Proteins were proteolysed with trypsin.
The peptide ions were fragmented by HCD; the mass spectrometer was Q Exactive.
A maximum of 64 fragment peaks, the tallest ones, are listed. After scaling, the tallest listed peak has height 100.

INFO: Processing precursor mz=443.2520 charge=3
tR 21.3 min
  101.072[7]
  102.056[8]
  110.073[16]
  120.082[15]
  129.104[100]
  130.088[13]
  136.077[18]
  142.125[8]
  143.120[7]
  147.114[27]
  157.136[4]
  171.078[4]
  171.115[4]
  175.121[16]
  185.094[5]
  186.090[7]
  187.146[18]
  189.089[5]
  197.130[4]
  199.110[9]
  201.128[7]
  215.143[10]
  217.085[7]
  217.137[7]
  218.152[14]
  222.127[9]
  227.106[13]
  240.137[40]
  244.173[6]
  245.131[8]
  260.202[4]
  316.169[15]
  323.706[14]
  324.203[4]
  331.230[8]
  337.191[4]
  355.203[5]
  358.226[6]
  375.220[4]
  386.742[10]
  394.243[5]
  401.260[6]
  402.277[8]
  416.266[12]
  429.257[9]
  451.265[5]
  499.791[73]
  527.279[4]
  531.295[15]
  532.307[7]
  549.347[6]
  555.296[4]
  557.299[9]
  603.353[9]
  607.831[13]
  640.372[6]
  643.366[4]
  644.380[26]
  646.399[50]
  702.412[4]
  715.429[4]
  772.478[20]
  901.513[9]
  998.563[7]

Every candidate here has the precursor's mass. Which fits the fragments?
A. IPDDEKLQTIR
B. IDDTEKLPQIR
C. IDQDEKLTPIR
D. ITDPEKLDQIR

Candidate D: ITDPEKLDQIR.

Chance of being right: 0.99
Peak identities: 499.791: y8^2+ | 644.380: y5 | 772.478: y6 | 187.146: a2 | 175.121: y1 | 531.295: y4 | 607.831: y10^2+ | 416.266: y3 | 386.742: y6^2+ | 215.143: b2 | 901.513: y7 | 102.056: E immonium | 101.072: Q immonium | 355.203: internal PEK | 451.265: y7^2+ | 197.130: b2-H2O | 337.191: internal PEK-H2O